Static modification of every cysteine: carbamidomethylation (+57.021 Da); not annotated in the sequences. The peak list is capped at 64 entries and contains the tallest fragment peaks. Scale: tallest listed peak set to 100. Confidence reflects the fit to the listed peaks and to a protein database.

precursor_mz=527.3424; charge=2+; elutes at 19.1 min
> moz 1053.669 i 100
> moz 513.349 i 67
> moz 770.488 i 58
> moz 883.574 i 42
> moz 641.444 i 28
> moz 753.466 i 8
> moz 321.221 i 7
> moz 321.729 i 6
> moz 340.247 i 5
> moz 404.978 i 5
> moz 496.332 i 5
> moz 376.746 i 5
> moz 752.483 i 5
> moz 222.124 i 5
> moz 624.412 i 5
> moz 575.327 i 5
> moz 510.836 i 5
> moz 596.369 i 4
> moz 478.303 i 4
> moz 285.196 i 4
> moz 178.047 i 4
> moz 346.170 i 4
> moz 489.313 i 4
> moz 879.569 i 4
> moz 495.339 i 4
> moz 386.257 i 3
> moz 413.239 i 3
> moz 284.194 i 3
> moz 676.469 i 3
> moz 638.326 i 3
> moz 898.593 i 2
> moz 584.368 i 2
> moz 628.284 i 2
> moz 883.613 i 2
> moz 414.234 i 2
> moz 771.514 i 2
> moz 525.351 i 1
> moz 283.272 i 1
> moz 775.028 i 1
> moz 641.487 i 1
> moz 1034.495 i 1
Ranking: {"GLIEKPLKR": "very strong"}
Modified residues: none
Molecular formula: C48H88N14O12
Calculated mass: 1052.6706 Da
Cleavages seen: 5 of 8
Protein match: ExoD-family ABC transport membrane permease (CCNA_03712, A0A0H3CFQ8)
Measured neutral mass: 1052.670 Da
Order taken from the database: G1-L2, P6-K8
Assigned peaks:
b3 284.19
y5²⁺ 321.22
y6-H2O²⁺ 376.75
b4 413.24
y4-H2O 495.34
y4-NH3 496.33
y4 513.35
y5-NH3 624.41
y5 641.44
y6-H2O 752.48
y6-NH3 753.47
y6 770.49
b8 879.57
y7 883.57
p 1053.67

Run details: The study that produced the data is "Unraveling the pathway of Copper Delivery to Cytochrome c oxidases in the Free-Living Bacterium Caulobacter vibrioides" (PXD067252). This one is from Caulobacter vibrioides NA1000. Sample details: strain: NA1000; material: whole cells. Cleavage enzyme: trypsin. Tandem mass spectra were obtained on timsTOF Pro.